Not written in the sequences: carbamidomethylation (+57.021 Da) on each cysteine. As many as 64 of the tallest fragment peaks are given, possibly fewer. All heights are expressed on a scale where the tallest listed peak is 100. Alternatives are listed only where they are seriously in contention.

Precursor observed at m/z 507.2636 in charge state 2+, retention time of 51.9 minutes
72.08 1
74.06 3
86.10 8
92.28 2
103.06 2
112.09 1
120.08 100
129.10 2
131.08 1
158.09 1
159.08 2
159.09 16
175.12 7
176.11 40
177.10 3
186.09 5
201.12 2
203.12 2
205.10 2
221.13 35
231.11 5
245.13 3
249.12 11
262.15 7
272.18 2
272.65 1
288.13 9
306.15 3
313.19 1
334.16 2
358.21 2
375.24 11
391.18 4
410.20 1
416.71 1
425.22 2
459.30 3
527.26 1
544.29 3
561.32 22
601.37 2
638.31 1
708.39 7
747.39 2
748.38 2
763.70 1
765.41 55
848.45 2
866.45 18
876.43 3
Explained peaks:
- y1, 175.12
- y2, 262.15
- y3, 375.24
- y4, 561.32
- y5, 708.39
- y6, 765.41
- y7, 866.45
- b2, 249.12
- b3, 306.15
- y1-NH3, 158.09
- y2-NH3, 245.13
- y3-NH3, 358.21
- y4-NH3, 544.29
- y4-NH3++, 272.65
- y6-H2O, 747.39
- y6-NH3, 748.38
- y7-H2O, 848.45
- b2-H2O, 231.11
- b3-H2O, 288.13
- a2, 221.13
- int(TG-CO), 131.08
- int(TG), 159.08
- int(GF-CO), 177.10
- int(LS), 201.12
- int(GF), 205.10
- int(FW), 334.16
- int(GFW), 391.18
- imm T, 74.06
- imm L/I, 86.10
- imm R-NH3, 112.09
- imm F, 120.08
- imm W, 159.09
Leading candidate: FTGFWLSR - 0.99
Modified residues: none | Theoretical neutral mass: 1012.5131 Da | Mass error: -0.4 ppm | Bond coverage: 7 of 7 | From protein: enoyl-[acyl-carrier-protein] reductase (FUG_LOCUS613, A0A2H3G8Q0) | Location: 345-352 | Organism: Gibberella zeae | Residues whose order the peaks leave open: none

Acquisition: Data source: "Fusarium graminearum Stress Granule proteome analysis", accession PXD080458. The sample was prepared from Fusarium graminearum. Experimental condition: extract: stress granule-enriched fraction. The enzyme used for digestion was trypsin. Spectrometer: Q Exactive.